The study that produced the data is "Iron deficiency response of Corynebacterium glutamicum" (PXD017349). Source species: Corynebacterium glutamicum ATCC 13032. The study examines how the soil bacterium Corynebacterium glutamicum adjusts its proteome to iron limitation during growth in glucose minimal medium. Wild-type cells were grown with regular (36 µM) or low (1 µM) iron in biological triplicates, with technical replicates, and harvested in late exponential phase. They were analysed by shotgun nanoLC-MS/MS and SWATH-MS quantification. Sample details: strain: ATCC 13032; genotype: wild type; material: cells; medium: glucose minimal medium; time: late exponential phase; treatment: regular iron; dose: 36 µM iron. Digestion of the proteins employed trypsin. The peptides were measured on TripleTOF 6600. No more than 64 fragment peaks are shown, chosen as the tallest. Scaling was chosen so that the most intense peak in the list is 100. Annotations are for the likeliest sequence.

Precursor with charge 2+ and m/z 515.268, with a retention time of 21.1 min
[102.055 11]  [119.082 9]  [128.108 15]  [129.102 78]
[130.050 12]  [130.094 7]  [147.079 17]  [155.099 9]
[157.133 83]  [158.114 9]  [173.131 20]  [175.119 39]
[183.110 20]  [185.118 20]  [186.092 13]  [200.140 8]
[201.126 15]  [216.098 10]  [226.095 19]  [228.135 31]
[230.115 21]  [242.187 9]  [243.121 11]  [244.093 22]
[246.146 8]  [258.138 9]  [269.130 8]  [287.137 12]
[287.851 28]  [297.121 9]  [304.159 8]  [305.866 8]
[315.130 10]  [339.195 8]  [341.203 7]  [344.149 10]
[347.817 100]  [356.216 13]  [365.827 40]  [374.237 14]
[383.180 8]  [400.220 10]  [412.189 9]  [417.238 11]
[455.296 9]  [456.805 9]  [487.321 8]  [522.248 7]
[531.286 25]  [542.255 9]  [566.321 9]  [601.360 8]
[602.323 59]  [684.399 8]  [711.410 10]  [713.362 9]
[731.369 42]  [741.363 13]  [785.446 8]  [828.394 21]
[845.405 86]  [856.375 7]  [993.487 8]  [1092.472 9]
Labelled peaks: 102.06 imm(E); 157.13 a(2); 175.12 y(1); 287.14 y(2)-NH3; 304.16 y(2); 315.13 internal NEA; 400.22 y(3)-NH3; 417.24 y(3); 531.29 y(4); 602.32 y(5); 713.36 y(6)-H2O; 731.37 y(6); 845.41 y(7)
Top candidate: ALNEANIER - 99%
Mods: none; Calculated mass: 1028.5251 Da; Bond coverage: 7 of 8; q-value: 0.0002; Protein match: Cytochrome bc1 complex cytochrome b subunit (qcrB, Q79VE9); Residues: 524-532; Taxon: Corynebacterium glutamicum; Observed mass: 1028.521 Da; Residues the ladder does not order: A1-L2